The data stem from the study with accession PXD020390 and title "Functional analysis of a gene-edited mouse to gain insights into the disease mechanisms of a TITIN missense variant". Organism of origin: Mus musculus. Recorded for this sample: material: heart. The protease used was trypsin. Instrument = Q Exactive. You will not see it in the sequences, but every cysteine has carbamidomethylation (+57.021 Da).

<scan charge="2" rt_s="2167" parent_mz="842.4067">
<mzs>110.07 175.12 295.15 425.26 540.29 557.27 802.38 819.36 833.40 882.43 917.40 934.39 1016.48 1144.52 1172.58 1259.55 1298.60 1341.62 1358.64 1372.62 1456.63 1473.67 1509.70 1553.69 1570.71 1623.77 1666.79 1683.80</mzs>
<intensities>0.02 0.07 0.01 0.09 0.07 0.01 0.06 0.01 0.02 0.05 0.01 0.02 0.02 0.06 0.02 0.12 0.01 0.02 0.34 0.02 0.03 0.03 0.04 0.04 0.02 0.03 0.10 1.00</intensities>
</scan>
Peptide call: IPDGERVDFDDIHR
Reliability: very high
Lower-ranked matches: none found
Modified residues: none | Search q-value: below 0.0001 | From protein: Troponin T, cardiac muscle (Tnnt2, P50752) | Protein's organism: Mus musculus
Annotation: 175.12 = y1, 425.26 = y3, 540.29 = y4, 802.38 = y6, 917.40 = y7, 1016.48 = y8, 1172.58 = y9, 1358.64 = y11, 1473.67 = y12, 1570.71 = y13, 882.43 = b8, 1144.52 = b10, 1259.55 = b11, 1509.70 = b13, 295.15 = y2-NH3, 1341.62 = y11-NH3, 1456.63 = y12-NH3, 1553.69 = y13-NH3, 833.40 = parent-H2O²⁺, 1683.80 = parent, 110.07 = imm. H